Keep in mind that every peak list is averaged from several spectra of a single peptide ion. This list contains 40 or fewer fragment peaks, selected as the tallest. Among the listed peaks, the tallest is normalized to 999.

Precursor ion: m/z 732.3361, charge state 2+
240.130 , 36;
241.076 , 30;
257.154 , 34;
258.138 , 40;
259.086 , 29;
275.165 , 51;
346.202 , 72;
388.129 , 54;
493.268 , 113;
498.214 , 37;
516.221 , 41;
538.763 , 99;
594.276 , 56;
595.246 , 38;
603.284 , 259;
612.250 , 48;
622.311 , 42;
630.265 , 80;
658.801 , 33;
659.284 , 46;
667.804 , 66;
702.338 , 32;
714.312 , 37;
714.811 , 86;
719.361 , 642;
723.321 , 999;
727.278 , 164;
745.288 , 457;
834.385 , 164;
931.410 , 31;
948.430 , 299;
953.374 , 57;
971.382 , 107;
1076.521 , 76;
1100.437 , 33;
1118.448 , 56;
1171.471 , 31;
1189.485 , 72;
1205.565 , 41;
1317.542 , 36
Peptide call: EEEKNDPEFAQK, very strong
Chemical formula: C62H94N16O25
Intensity explained: 96%
Cleavages seen: 11 of 11
Order taken from the database: none
Peak labels: 275.17 = y2, 346.20 = y3, 493.27 = y4, 622.31 = y5, 719.36 = y6, 834.39 = y7, 948.43 = y8, 1076.52 = y9, 538.76 = y9^2, 1205.57 = y10, 603.28 = y10^2, 667.80 = y11^2, 259.09 = b2, 388.13 = b3, 516.22 = b4, 630.27 = b5, 745.29 = b6, 971.38 = b8, 1118.45 = b9, 1189.49 = b10, 595.25 = b10^2, 1317.54 = b11, 257.15 = y2-18, 258.14 = y2-17, 702.34 = y6-17, 931.41 = y8-17, 594.28 = y10-18^2, 658.80 = y11-18^2, 241.08 = b2-18, 498.21 = b4-18, 612.25 = b5-18, 727.28 = b6-18, 953.37 = b8-18, 1100.44 = b9-18, 1171.47 = b10-18, 723.32 = parent-18^2

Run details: The specimen is from Zea mays. Spectra were acquired by CID fragmentation.